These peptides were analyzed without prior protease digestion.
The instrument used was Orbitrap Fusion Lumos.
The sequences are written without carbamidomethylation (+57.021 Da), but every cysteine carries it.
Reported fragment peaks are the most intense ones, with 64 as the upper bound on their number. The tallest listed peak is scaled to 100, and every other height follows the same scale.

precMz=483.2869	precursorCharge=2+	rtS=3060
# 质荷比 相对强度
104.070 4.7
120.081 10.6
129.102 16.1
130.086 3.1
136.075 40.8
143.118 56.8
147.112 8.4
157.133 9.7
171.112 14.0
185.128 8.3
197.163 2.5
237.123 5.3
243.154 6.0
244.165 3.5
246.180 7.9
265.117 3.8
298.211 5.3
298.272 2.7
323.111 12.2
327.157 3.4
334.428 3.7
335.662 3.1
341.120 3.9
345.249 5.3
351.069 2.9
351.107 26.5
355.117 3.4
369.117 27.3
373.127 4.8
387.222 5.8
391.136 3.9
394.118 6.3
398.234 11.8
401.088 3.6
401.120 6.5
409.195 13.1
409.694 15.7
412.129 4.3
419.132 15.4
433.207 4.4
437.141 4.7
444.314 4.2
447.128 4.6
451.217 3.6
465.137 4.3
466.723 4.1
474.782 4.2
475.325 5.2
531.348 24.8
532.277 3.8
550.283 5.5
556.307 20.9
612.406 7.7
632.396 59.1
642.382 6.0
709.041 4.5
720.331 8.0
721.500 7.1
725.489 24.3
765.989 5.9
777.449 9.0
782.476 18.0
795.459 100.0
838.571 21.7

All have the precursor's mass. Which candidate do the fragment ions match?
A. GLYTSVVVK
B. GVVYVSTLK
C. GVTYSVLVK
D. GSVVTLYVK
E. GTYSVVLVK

A, that is, GLYTSVVVK. Series b and y, matched ions: 9 for A, 1 for B, 2 for C, 2 for D and 2 for E.

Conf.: 99%
Labelled peaks:
129.102  y1-H2O
130.086  y1-NH3
136.075  Imm-Y
143.118  a2
147.112  y1
171.112  b2
237.123  internal YT-CO
246.180  y2
265.117  internal YT
298.211  internal VVV
345.249  y3
387.222  internal TSVV
398.234  y7++
444.314  y4
451.217  internal YTSV
531.348  y5
632.396  y6
777.449  y7-H2O
795.459  y7